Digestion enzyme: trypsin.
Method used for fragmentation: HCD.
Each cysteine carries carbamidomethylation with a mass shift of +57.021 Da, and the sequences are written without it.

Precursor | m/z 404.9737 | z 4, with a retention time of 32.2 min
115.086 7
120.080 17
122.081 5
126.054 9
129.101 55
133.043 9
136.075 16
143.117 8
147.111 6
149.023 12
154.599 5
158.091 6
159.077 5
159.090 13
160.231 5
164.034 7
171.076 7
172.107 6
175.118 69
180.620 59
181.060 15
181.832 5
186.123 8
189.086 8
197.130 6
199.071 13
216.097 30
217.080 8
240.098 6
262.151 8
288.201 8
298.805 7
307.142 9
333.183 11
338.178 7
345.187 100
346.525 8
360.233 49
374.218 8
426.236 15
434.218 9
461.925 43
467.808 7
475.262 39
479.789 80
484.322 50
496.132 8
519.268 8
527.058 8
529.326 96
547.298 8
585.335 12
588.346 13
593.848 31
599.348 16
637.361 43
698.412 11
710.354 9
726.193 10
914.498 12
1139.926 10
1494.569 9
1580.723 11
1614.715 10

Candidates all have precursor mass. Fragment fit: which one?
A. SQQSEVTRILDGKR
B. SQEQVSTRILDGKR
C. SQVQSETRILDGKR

A, SQQSEVTRILDGKR.

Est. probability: 99%
Annotation:
* 158.091 = y1-NH3
* 159.090 = y4(3+)
* 172.107 = y3-NH3(2+)
* 175.118 = y1
* 180.620 = y3(2+)
* 186.123 = GK internal
* 189.086 = SE-CO internal
* 199.071 = b2-NH3
* 216.097 = b2
* 217.080 = SE internal
* 360.233 = y3
* 475.262 = y4
* 479.789 = y8(2+)
* 484.322 = TRIL internal
* 529.326 = y9(2+)
* 585.335 = y10-NH3(2+)
* 588.346 = y5
* 593.848 = y10(2+)
* 637.361 = y11(2+)